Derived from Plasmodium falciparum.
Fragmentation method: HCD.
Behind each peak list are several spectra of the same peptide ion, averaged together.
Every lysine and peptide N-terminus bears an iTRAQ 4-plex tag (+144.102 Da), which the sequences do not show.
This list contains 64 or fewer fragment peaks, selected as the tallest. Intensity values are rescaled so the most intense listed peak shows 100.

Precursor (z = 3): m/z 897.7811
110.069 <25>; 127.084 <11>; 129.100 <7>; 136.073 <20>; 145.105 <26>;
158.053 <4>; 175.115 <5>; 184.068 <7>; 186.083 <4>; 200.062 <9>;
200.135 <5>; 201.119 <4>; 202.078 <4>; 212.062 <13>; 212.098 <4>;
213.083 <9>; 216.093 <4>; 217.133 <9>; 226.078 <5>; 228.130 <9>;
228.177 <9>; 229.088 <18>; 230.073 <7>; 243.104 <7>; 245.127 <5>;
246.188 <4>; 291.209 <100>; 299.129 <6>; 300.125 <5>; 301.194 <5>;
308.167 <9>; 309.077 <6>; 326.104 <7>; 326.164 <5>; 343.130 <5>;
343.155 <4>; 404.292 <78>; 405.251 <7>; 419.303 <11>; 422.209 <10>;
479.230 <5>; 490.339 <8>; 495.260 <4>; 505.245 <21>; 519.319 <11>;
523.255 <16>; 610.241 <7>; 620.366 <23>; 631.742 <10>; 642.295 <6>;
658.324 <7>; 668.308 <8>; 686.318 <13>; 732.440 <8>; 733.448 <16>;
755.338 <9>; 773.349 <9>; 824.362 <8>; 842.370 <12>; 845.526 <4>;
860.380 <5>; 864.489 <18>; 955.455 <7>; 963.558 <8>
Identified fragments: {"immonium Y": 136.073, "whole tag": 145.105, "internal NA": 186.083, "internal LN-CO": 200.135, "internal SL": 201.119, "internal NT": 216.093, "internal MI-CO": 217.133, "internal LN": 228.130, "internal NN": 229.088, "internal MI": 245.127, "y1": 291.209, "internal NNA": 300.125, "b1": 308.167, "internal NNN": 343.130, "y2": 404.292, "b2": 422.209, "a3": 495.260, "b3-H2O": 505.245, "y3": 519.319, "b3": 523.255, "y4": 620.366, "a4": 658.324, "b4-H2O": 668.308, "b4": 686.318, "y5": 733.448, "b5-H2O": 755.338, "b5": 773.349, "b6-H2O": 842.370, "b6": 860.380, "y6": 864.489, "b7-H2O": 955.455, "y7": 963.558}
Possible peptides:
1) YNTYSSLNNNNNNAVMITDIK - 0.99
Mods: only the fixed ones | Formula: C109[13C]6H183N31[15N]2O39S | Calculated monoisotopic mass: 2690.3214 Da | Explained intensity: 68% | Cleavages seen: 13 of 20